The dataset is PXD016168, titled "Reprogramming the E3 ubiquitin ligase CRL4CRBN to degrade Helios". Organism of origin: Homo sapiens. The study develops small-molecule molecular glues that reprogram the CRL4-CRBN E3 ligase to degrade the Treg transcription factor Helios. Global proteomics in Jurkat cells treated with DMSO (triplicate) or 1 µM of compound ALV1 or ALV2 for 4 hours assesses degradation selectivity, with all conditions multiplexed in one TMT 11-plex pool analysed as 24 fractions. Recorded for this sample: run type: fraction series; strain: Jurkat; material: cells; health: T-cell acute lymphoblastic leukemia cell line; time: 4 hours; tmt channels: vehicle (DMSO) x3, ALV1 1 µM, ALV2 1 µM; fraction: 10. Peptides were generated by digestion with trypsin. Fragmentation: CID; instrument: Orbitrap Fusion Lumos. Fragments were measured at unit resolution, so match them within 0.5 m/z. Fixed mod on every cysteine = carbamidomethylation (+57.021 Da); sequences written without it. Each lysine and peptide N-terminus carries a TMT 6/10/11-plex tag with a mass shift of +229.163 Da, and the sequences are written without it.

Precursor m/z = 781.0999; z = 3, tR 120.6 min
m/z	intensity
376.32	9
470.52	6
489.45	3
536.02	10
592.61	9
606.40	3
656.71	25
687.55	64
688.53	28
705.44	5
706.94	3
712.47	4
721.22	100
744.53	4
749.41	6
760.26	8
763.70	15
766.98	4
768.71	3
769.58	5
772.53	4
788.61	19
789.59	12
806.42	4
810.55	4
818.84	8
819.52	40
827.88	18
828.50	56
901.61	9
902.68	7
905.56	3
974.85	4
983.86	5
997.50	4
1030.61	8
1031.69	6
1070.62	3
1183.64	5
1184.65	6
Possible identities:
1) SQEHVEMLQEITPTLK [99%]
Modifications: only the fixed ones
Theoretical neutral mass: 2340.2765 Da
Error: +0.6 ppm
Intensity explained: 65%
Backbone bonds with an ion: 10 of 15
Source protein: Serine/threonine-protein kinase SMG1 (SMG1, Q96Q15)
Position in protein: 3482-3497
Annotation:
b_10++	721.22
y_4	687.55
y_4 isotope	688.53
b_9++	656.71
y_5	788.61
b_12++	827.88
y_5 isotope	789.59
b_7++	536.02
y_1	376.32
y_6	901.61
b_8++	592.61
b_12-H2O++	818.84
y_7	1030.61
y_7 isotope	1031.69
b_6++	470.52
b_8	1183.64
b_5	810.55
y_2	489.45
b_7	1070.62